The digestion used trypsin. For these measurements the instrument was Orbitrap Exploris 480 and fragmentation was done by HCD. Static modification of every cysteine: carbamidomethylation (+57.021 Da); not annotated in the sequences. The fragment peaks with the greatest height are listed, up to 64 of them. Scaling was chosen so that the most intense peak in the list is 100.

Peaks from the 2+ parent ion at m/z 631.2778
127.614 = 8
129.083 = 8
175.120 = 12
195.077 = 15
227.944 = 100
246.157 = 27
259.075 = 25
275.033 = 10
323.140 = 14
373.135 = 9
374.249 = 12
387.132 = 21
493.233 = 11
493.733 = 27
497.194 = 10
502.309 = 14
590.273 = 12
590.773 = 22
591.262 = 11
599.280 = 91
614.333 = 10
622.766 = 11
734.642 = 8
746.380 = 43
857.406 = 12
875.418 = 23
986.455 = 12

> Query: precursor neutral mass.
1260.541 Da, the result of (m/z minus 1.00728) times 2.

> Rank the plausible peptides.
1) [Gln->pyro-Glu]-QM[Oxidation]QEDEQKAR (prob. 99%)

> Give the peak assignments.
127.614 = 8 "none"
129.083 = 8 "none"
175.120 = 12 "y1"
195.077 = 15 "b2-64"
227.944 = 100 "none"
246.157 = 27 "y2"
259.075 = 25 "b2"
275.033 = 10 "none"
323.140 = 14 "none"
373.135 = 9 "internal QED"
374.249 = 12 "y3"
387.132 = 21 "b3"
493.233 = 11 "y8-18(2+)"
493.733 = 27 "y8-17(2+)"
497.194 = 10 "none"
502.309 = 14 "y4"
590.273 = 12 "none"
590.773 = 22 "none"
591.262 = 11 "none"
599.280 = 91 "parent-64(2+)"
614.333 = 10 "y5-17"
622.766 = 11 "parent-17(2+)"
734.642 = 8 "none"
746.380 = 43 "y6"
857.406 = 12 "y7-18"
875.418 = 23 "y7"
986.455 = 12 "y8-17"

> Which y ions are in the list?
y1, y2, y3, y4, y6 and y7.

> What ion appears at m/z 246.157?
Ion: y2. m/z: 246.157. Corresponds to the last 2 residues (AR), charge 1+.

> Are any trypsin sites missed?
1 (after K8).